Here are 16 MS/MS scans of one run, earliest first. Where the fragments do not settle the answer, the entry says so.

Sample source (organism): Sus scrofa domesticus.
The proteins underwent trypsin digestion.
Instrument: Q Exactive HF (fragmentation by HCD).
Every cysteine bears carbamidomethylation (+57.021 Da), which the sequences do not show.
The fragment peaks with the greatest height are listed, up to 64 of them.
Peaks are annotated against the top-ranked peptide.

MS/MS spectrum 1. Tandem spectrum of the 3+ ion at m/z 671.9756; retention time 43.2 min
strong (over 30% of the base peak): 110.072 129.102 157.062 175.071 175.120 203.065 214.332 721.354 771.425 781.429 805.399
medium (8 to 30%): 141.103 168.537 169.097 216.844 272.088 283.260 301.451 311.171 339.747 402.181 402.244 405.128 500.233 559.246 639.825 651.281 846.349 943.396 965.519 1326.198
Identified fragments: {"y6": 771.425, "b2": 203.065, "y14++": 805.399, "a2": 175.071, "y1": 175.120, "y12++": 721.354, "imm H": 110.072, "PA internal": 169.097, "y11++": 639.825, "b3-H2O": 272.088, "b4": 405.128, "PA-CO internal": 141.103, "y8": 965.519}
Suggested sequence: SDSDPAYGQQGHPNAWKR
Confidence: good
Runners-up: none
Mods: none; Mass error: -1.9 ppm; Explained intensity: 55%; Residues the ladder does not order: S1-D2, S3-D4, P5-A6, G8-Q10, G11-H12, P13-K17

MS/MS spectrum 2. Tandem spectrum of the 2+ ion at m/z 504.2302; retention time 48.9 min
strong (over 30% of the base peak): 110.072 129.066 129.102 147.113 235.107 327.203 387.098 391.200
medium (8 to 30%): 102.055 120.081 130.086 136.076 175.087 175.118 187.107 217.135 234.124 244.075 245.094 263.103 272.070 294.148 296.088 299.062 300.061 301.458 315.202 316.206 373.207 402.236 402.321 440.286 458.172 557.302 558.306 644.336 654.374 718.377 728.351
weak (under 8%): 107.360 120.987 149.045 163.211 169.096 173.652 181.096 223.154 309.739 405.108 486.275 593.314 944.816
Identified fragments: {"y3": 391.200, "y1-H2O": 129.102, "b3-H2O": 387.098, "y3-CH4SO": 327.203, "y1": 147.113, "b2-H2O": 272.070, "y2": 294.148, "y4-CH4SO": 440.286, "y1-NH3": 130.086, "y6": 718.377, "a1": 102.055, "b3": 405.108, "y4-H2O": 486.275}
Suggested sequence: ECDVLPM[Oxidation]K
Confidence: good
Runners-up: none
Mods: oxidation on M7; Mass error: -0.5 ppm; Explained intensity: 37%; Protein: Pulmonary surfactant-associated protein B (SFTPB, A0A4X1W031); Residues the ladder does not order: E1-C2, V4-L5

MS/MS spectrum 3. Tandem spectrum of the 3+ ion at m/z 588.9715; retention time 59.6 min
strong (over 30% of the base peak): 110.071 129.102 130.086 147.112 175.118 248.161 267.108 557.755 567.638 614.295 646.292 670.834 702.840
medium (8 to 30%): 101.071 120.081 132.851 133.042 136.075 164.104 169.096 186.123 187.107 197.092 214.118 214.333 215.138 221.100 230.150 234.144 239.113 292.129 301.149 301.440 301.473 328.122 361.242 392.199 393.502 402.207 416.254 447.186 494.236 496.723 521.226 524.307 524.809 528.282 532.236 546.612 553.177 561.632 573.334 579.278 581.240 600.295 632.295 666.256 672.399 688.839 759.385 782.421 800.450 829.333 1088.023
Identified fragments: {"imm H": 110.071, "b11++": 646.292, "y1-H2O": 129.102, "y1": 147.112, "y2": 248.161, "b12++": 702.840, "p-CH4SO+++": 567.638, "y1-NH3": 130.086, "b2": 267.108, "a2": 239.113, "b8++": 496.723, "y2-H2O": 230.150, "b7++": 447.186, "b9++": 532.236, "y3": 361.242, "b10-NH3++": 581.240, "b13++": 759.385}
Suggested sequence: HEM[Oxidation]GREHVADLLLTK
Confidence: firm
Runners-up: none
Mods: oxidation on M3; Mass error: -3.5 ppm; Explained intensity: 48%; Residues the ladder does not order: H1-E2, M3-H7, D10-L11

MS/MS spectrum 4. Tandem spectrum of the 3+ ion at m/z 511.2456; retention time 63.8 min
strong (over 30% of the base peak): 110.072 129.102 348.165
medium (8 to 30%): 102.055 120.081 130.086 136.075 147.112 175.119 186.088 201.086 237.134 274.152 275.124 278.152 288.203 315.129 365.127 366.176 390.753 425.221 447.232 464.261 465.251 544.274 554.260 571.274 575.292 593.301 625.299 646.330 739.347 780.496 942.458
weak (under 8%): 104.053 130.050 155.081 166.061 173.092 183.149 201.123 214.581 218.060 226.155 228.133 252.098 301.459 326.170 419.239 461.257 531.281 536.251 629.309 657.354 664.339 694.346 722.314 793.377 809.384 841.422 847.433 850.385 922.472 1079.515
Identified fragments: {"y1-H2O": 129.102, "imm H": 110.072, "b3-H2O": 348.165, "a1": 102.055, "imm F": 120.081, "b4-H2O": 447.232, "b5-H2O": 575.292, "y1": 147.112, "b3": 366.176, "y3": 425.221, "y2": 278.152, "y6": 739.347, "y1-NH3": 130.086, "b5": 593.301, "VHVQ internal": 464.261, "y5": 625.299, "VH internal": 237.134, "b6-H2O": 646.330, "y4": 554.260, "AE internal": 201.086, "NA internal": 186.088, "AEN internal": 315.129, "b6": 664.339, "y6-NH3": 722.314, "VQ internal": 228.133, "b7": 793.377, "y4-H2O": 536.251, "imm M": 104.053, "AE-CO internal": 173.092, "a2": 201.123}
Suggested sequence: EVHVQAENAEFMK
Confidence: firm
Runners-up: none
Mods: none; Mass error: +0.8 ppm; Explained intensity: 65%; Residues the ladder does not order: E1-H3, V4-Q5

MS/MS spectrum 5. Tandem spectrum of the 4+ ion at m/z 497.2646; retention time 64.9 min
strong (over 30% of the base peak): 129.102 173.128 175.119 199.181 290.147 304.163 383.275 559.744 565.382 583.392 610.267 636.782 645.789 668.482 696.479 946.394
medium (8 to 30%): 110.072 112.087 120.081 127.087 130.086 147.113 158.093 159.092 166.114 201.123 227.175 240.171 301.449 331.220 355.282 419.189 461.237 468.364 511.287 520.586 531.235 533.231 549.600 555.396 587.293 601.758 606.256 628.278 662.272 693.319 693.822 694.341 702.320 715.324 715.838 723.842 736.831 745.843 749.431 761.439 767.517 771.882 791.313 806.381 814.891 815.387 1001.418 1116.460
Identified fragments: {"y11++": 610.267, "y1": 175.119, "b5": 583.392, "b5-H2O": 565.382, "y10++": 559.744, "y12++": 645.789, "IL-CO internal": 199.181, "b3": 383.275, "y12-H2O++": 636.782, "IS-CO internal": 173.128, "b6": 696.479, "y2": 290.147, "a6": 668.482, "IL internal": 227.175, "y5": 533.231, "IS internal": 201.123, "b2-NH3++": 127.087, "a3": 355.282, "y14-H2O++": 736.831, "y6": 662.272, "b4-NH3++": 240.171, "y9++": 531.235, "a5": 555.396, "b7": 767.517, "y14++": 745.843, "y7": 791.313, "y13-NH3++": 693.822, "y3": 419.189, "imm R-NH3": 112.087, "y11-NH3++": 601.758, "y13++": 702.320, "y1-NH3": 158.093, "y13-H2O++": 693.319}
Suggested sequence: RILISLATGNREEGGEDR
Confidence: firm
Runners-up: none
Mods: none; Mass error: +0.1 ppm; Explained intensity: 67%; Residues the ladder does not order: R1-L3, N10-R11

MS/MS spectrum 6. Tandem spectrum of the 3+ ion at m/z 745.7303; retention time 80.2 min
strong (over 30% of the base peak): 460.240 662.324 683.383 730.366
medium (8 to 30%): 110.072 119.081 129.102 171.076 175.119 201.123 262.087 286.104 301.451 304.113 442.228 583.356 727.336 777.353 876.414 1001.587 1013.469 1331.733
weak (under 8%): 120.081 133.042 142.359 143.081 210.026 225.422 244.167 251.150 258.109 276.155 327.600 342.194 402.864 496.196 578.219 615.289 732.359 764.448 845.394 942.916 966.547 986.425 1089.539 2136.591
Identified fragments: {"imm H": 110.072, "b3": 304.113, "b2-H2O": 171.076, "y5": 583.356, "y9": 1001.587, "b3-H2O": 286.104, "y1-H2O": 129.102, "y13": 1331.733, "imm F": 120.081, "y15++": 764.448, "y19++": 966.547, "y2": 244.167}
Suggested sequence: TSDIFGSPVTAASPLAHPNKPK
Confidence: good
Runners-up: none
Mods: none; Mass error: -0.2 ppm; Explained intensity: 24%; Residues the ladder does not order: T1-D3, I4-S7, P8-V9, T10-S13, P14-H17, P18-K20, P21-K22

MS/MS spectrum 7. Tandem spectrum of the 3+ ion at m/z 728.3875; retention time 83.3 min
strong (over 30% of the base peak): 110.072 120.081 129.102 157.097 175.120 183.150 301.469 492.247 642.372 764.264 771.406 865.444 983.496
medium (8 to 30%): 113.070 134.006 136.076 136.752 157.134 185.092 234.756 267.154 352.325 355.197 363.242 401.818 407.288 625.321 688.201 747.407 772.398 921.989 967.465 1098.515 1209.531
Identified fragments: {"y8": 983.496, "imm F": 120.081, "a2": 129.102, "y15++": 865.444, "y8++": 492.247, "y6": 771.406, "b2": 157.097, "y5": 642.372, "y9": 1098.515, "SP internal": 185.092, "y16++": 921.989, "GSPL internal": 355.197}
Suggested sequence: VGSPLGSLFVKDPDEPQNRK
Confidence: good
Runners-up: none
Mods: none; Mass error: +1.1 ppm; Explained intensity: 47%; Residues the ladder does not order: V1-G2, S3-P4, G6-K11, P13-D14, P16-K20

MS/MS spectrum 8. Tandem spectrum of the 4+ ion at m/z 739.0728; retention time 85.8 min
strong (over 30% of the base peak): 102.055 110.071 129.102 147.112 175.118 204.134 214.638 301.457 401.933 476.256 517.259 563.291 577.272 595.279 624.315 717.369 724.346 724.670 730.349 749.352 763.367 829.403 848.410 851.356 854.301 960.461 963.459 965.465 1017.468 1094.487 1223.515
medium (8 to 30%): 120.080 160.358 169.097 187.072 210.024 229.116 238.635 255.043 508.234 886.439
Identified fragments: {"y7": 749.352, "y5": 563.291, "y15++": 851.356, "b7": 763.367, "y4": 476.256, "b5": 595.279, "y9": 963.459, "y8": 848.410, "b5-H2O": 577.272, "imm H": 110.071, "y11": 1223.515, "y1": 175.118, "y10": 1094.487, "imm E": 102.055, "VE internal": 229.116, "imm F": 120.080, "PA internal": 169.097, "y4++": 238.635}
Suggested sequence: QDHTLPAVETCPEDHEMDVGESPGFR
Confidence: good
Runners-up: none
Mods: only the fixed ones; Mass error: -1.1 ppm; Explained intensity: 50%; Residues the ladder does not order: Q1-L5, P6-A7, V8-C11, P12-H15, G20-E21, P23-F25

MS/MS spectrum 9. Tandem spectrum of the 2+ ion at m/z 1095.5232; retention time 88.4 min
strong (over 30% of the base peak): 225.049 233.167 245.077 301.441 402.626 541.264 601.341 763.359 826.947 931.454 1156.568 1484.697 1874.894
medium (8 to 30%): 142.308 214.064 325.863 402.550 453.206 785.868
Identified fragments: {"y11": 1156.568, "y15": 1484.697, "y6": 601.341, "b6-H2O": 541.264, "y9": 931.454, "b8": 763.359}
Suggested sequence: TETGGLFGPSSPQSQDGALGQR
Confidence: tentative
Runners-up: none

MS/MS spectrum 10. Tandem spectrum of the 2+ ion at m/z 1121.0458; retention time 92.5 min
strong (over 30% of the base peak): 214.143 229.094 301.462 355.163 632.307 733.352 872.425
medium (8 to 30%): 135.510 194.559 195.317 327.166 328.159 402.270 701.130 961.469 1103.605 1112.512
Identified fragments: {"y5": 632.307, "b2": 229.094, "y15++": 872.425, "y6": 733.352, "PEQ internal": 355.163, "b3": 328.159, "p-NH3++": 1112.512, "y8": 961.469}
Suggested sequence: NNVGLSFYADKAEVTPEQMK
Confidence: good
Runners-up: none
Mods: none; Mass error: -0.6 ppm; Explained intensity: 56%; Residues the ladder does not order: G4-L5, S6-A12, E13-V14, P16-K20

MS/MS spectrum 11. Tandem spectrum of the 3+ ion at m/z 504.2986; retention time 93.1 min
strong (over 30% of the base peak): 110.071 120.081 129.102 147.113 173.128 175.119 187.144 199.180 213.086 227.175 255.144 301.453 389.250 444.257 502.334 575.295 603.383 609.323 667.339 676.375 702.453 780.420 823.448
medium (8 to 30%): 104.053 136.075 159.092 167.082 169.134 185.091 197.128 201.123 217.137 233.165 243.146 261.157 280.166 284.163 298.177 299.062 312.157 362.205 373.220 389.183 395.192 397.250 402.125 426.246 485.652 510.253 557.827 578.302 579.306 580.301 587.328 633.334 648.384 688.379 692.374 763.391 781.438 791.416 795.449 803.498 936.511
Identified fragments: {"y6": 603.383, "y1-H2O": 129.102, "y4": 389.250, "y7": 702.453, "b6": 609.323, "y5": 502.334, "y1": 147.113, "y11++": 557.827, "y8": 803.498, "PSL-H2O internal": 280.166, "a2": 169.134, "PSLPD internal": 510.253, "PDV internal": 312.157, "GGK internal": 243.146, "PSL internal": 298.177, "b3": 284.163, "b2": 197.128}
Suggested sequence: VPSLPDVTVTLGGKK
Confidence: firm
Runners-up: none
Mods: none; Mass error: -1.8 ppm; Explained intensity: 28%; Residues the ladder does not order: V1-P2, P5-D6, G12-K14

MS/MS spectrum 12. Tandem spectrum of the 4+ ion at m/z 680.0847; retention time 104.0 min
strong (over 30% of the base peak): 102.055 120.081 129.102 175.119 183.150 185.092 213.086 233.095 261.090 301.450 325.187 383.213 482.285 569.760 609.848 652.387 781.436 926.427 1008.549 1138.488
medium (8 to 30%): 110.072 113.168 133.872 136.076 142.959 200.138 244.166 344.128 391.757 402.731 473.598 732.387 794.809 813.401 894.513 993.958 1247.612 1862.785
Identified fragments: {"y6": 652.387, "y7": 781.436, "PS internal": 185.092, "a2": 233.095, "y1": 175.119, "y9": 1008.549, "PD internal": 213.086, "y4": 482.285, "b2": 261.090, "a1": 102.055, "y3": 383.213, "y11++": 609.848, "PLN internal": 325.187, "b3-H2O": 344.128, "y8": 894.513, "imm H": 110.072}
Suggested sequence: EMTPDPSRTPEEEPLNLEGLVAHR
Confidence: good
Runners-up: none
Mods: none; Mass error: -1.1 ppm; Explained intensity: 55%; Residues the ladder does not order: E1-M2, T3-E13, P14-L15, G19-L20, A22-H23

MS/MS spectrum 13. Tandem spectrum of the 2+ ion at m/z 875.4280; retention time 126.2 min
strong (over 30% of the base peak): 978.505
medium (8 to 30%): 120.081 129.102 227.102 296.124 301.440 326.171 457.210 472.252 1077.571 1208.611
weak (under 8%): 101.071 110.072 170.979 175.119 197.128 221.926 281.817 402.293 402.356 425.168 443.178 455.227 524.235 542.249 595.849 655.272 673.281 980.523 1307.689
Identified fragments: {"y8": 978.505, "PE internal": 227.102, "PEV internal": 326.171, "y10": 1208.611, "y9": 1077.571, "imm F": 120.081, "y4": 472.252, "PEVM internal": 457.210, "b3-H2O": 296.124, "y1": 175.119, "b6-H2O": 655.272, "b6": 673.281, "y11": 1307.689, "b5-H2O": 524.235, "y4-NH3": 455.227, "b4": 443.178, "b5": 542.249, "b4-H2O": 425.168, "VP internal": 197.128}
Suggested sequence: ESPEVMVPVFYPAER
Confidence: good
Runners-up: none
Mods: none; Mass error: -1.7 ppm; Explained intensity: 82%; Residues the ladder does not order: E1-E4, P8-Y11, P12-E14

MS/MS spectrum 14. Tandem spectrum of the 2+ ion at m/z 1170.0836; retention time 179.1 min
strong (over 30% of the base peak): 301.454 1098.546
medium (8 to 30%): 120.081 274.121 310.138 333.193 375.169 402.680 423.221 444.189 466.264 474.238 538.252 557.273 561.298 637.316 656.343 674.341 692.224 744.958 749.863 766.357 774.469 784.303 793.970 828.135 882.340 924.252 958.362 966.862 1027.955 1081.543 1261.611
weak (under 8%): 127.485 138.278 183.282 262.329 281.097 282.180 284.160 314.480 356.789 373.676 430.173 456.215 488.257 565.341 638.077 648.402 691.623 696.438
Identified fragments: {"y9": 1098.546, "PPDID internal": 538.252, "ITC internal": 375.169, "b6-H2O": 656.343, "y2": 333.193, "y10": 1261.611, "TCLV internal": 474.238, "PPDI internal": 423.221, "PPDIDV internal": 637.316, "imm F": 120.081, "y4": 561.298, "PPD internal": 310.138, "b3-H2O": 282.180, "ITCL internal": 488.257}
Suggested sequence: VSITCLVTGFYPPDIDVEWK
Confidence: good
Runners-up: none
Mods: only the fixed ones; Mass error: -1.2 ppm; Explained intensity: 44%; Residues the ladder does not order: V1-F10, P12-D16, V17-E18, W19-K20

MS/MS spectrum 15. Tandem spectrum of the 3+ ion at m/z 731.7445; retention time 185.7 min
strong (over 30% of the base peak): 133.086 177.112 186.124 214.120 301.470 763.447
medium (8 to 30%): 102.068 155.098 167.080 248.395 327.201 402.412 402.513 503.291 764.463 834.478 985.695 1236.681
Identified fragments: {"a2": 186.124, "b2": 214.120, "y7": 763.447, "y8": 834.478, "y5": 503.291, "y12": 1236.681, "b3": 327.201}
Suggested sequence: NVIFSPLSVSMALAFLSLGAR
Confidence: good
Runners-up: none
Mods: none; Mass error: +4.1 ppm; Explained intensity: 35%; Residues the ladder does not order: N1-V2, F4-V9, S10-L13, F15-L16, S17-R21

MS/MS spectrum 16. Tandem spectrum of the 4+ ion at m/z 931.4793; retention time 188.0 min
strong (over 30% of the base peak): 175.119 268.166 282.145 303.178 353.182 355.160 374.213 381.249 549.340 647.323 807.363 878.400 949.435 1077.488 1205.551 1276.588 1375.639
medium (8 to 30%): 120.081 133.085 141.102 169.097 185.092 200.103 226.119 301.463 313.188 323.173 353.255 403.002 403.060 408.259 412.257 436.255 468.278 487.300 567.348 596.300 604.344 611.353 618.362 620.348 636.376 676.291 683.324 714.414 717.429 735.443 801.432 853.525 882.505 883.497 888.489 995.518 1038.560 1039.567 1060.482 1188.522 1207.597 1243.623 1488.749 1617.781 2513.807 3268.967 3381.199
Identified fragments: {"b3": 282.145, "y8": 878.400, "y9": 949.435, "y12": 1276.588, "y3": 303.178, "y7": 807.363, "y10": 1077.488, "PAPGLI internal": 549.340, "y6": 647.323, "y4": 374.213, "y11": 1205.551, "PGLI internal": 381.249, "PQE internal": 355.160, "y1": 175.119, "b4": 353.182, "PGL internal": 268.166, "PAPGL internal": 436.255, "PQ internal": 226.119, "AQ internal": 200.103, "AP internal": 169.097, "imm F": 120.081, "PAPG internal": 323.173, "LAQ internal": 313.188, "b7": 620.348, "PGLISV internal": 567.348, "y5": 487.300, "b2": 185.092, "y14": 1488.749, "AQLV internal": 412.257, "y11-NH3": 1188.522, "AP-CO internal": 141.102, "PQELGA internal": 596.300}
Suggested sequence: [Acetyl]-AAPAPGLISVFSSPQELGASLAQLVAQQAACCLAGAR
Confidence: good
Runners-up: none
Mods: acetylation on the N-terminus; Mass error: -1.0 ppm; Explained intensity: 73%; Protein: 6-phosphogluconolactonase (PGLS, A0A286ZS31); Residues the ladder does not order: A1-A2, P5-L7, I8-Q23, L24-V25, G35-A36